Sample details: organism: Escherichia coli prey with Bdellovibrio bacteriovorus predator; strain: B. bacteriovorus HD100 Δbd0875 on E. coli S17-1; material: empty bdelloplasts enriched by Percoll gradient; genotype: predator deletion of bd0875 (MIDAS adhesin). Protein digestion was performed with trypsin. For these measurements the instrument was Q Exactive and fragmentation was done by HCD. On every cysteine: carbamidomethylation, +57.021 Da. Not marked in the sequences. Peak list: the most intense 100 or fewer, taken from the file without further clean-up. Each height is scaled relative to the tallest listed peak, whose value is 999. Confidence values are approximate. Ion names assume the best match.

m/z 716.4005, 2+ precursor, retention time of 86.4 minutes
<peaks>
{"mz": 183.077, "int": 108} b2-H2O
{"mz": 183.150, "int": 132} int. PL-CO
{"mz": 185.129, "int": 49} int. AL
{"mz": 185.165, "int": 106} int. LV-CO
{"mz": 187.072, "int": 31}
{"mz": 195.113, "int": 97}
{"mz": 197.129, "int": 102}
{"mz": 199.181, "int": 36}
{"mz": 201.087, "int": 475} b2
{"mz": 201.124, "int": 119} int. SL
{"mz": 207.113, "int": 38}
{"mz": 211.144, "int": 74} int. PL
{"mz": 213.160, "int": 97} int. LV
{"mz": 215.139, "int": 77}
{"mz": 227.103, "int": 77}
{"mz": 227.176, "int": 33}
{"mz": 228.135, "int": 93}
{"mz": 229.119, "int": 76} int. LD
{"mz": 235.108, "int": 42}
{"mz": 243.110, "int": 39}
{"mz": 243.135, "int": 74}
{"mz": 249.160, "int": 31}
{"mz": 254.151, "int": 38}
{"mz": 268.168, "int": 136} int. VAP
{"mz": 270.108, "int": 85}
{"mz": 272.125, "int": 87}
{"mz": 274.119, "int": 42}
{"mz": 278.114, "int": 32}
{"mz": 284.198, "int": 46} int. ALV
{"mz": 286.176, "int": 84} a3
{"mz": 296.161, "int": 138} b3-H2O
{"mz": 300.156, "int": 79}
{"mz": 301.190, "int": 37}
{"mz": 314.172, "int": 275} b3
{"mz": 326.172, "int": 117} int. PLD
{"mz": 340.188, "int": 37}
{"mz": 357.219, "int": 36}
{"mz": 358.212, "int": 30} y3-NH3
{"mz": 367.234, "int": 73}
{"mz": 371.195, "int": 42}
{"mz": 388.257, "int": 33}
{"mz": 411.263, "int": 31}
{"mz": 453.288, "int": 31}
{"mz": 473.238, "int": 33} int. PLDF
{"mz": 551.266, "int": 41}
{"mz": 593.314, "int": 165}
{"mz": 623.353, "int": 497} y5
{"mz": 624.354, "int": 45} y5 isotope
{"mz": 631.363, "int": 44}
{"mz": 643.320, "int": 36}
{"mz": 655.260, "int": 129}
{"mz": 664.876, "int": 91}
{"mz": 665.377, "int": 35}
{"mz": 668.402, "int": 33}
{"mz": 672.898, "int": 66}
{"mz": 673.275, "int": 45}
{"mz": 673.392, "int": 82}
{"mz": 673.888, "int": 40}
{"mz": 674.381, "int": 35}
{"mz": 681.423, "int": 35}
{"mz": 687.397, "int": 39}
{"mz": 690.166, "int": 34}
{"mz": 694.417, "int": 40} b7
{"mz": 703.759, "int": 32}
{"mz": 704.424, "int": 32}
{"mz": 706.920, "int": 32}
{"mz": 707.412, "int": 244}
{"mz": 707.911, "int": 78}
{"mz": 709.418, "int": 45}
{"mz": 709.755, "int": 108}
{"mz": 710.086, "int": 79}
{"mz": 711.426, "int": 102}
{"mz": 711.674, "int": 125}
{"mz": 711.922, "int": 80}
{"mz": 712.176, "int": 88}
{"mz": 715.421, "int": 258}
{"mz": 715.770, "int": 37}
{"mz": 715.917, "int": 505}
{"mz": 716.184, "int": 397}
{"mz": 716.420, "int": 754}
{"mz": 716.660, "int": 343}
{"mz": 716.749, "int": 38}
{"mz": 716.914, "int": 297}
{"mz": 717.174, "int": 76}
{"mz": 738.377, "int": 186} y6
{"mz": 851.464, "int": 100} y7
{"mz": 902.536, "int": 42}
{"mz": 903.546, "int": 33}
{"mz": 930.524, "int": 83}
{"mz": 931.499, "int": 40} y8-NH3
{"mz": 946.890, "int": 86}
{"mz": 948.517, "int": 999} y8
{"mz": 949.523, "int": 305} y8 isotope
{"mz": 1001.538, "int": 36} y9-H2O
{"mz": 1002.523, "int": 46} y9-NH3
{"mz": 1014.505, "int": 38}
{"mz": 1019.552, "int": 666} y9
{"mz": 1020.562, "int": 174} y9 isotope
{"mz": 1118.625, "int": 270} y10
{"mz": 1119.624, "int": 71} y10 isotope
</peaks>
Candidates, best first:
* EALVAPLDFTSLR (strong, 90%)
Modifications: none; Formula: C65H106N16O20; Mass error: +6.6 ppm; Explained intensity: 46%; Bond coverage: 7 of 12; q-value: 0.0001; Order taken from the database: E1-A2, F9-R13